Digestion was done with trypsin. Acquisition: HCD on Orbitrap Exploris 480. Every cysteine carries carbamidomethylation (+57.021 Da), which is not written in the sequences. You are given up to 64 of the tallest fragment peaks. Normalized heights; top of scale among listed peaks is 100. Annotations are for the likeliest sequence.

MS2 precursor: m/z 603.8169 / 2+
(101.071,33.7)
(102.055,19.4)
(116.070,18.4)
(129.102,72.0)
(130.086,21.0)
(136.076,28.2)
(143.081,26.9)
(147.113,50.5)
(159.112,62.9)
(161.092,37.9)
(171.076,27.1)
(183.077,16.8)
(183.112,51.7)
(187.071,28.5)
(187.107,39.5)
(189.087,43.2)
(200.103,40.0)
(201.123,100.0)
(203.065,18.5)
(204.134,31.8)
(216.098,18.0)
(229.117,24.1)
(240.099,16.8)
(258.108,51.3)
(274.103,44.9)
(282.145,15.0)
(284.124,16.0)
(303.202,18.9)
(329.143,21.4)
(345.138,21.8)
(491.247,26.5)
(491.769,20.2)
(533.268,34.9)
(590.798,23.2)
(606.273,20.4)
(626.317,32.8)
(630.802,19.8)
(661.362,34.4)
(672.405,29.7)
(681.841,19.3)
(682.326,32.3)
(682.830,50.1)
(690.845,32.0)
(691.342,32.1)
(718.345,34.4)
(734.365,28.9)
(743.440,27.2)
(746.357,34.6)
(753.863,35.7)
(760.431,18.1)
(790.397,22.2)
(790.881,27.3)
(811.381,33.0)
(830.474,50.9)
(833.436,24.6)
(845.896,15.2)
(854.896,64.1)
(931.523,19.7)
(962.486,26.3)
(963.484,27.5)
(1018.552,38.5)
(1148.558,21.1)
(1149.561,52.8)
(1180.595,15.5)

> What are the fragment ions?
147.11 (y1 +K), 204.13 (y2 +G), 303.20 (y3 +V), 672.41 (y7), 743.44 (y8 +A), 830.47 (y9 +S), 931.52 (y10 +T), 1018.55 (y11 +S), 189.09 (b2 +ST), 606.27 (b7), 129.10 (y1-18), 130.09 (y1-17), 187.11 (y2-17), 171.08 (b2-18), 258.11 (b3-18), 161.09 (a2)

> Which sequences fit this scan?
STSTSAANALVGK, probability 0.99
Probably co-isolated: VSDAASQWEVKDGSAEK [z=3] - 491.25 (y5), 734.37 (y7), 833.44 (y8), 1148.56 (y10)